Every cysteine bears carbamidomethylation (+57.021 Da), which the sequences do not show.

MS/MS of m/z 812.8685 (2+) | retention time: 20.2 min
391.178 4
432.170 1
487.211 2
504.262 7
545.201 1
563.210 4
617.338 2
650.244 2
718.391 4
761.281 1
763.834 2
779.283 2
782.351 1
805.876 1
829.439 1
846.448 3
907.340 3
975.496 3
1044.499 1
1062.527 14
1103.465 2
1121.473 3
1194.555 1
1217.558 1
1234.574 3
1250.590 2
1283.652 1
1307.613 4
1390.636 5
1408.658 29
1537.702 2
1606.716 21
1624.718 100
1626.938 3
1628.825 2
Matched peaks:
391.178: y(3) +EDK
504.262: y(4) +I
718.391: y(6) +TI
846.448: y(7) +Q
975.496: y(8) +E
1062.527: y(9) +S
1250.590: y(11) +GM
1307.613: y(12) +G
1408.658: y(13) +T
1537.702: y(14) +E
432.170: b(5)
563.210: b(6) +M
650.244: b(7) +S
779.283: b(8) +E
907.340: b(9) +Q
1121.473: b(11) +TI
1234.574: b(12) +I
829.439: y(7)-NH3
1390.636: y(13)-H2O
545.201: b(6)-H2O
761.281: b(8)-H2O
1103.465: b(11)-H2O
Rank 1: SETGGMSEQTIIEDK (0.99)
Monoisotopic mass: 1623.7298 Da | Intensity explained: 42% | From protein: Cation/H+ exchanger transmembrane domain-containing protein (PDIGIT_LOCUS10879, A0A9W4ULA0) | Neutral mass: 1623.722 Da

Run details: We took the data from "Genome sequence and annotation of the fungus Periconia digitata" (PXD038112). The sample was taken from Periconia digitata. Conditions of this sample: strain: Y3 (CNCM I-4278); material: mycelium. Proteins were cut into peptides with trypsin. What were the spectra measured on? timsTOF Pro.